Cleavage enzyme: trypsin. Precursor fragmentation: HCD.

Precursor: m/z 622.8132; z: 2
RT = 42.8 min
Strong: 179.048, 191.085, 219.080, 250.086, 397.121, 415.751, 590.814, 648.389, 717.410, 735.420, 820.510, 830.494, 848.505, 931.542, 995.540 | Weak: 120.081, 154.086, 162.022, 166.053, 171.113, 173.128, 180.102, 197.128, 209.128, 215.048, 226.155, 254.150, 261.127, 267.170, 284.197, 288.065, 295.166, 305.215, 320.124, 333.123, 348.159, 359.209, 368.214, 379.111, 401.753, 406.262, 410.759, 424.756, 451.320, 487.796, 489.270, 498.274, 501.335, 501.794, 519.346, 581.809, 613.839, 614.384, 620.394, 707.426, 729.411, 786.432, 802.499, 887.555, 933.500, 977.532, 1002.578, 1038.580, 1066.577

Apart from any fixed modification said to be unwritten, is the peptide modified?
Yes, it carries a TMTpro tag on the N-terminus, oxidation on M6 and carbamidomethylation on C8.

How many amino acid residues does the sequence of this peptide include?
8 residues in total.

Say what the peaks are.
179.048 y1
191.085 int. M[Oxidation]A-CO
219.080 int. M[Oxidation]A
250.086 y2
261.127 int. IM[Oxidation]
305.215 whole tag
333.123 y3-CH4SO
348.159 int. SIM[Oxidation]
379.111 y3-H2O
397.121 y3
406.262 b1
501.335 b2-H2O
519.346 b2
590.814 p-CH4SO++
620.394 a3
648.389 b3
707.426 a4
717.410 b4-H2O
735.420 b4
820.510 a5
830.494 b5-H2O
848.505 b5
931.542 b6-CH4SO
977.532 b6-H2O
995.540 b6
1002.578 b7-CH4SO
1038.580 a7
1066.577 b7

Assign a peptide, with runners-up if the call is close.
[TMTpro]-TLESIM[Oxidation]AC[Carbamidomethyl]
Conf.: very high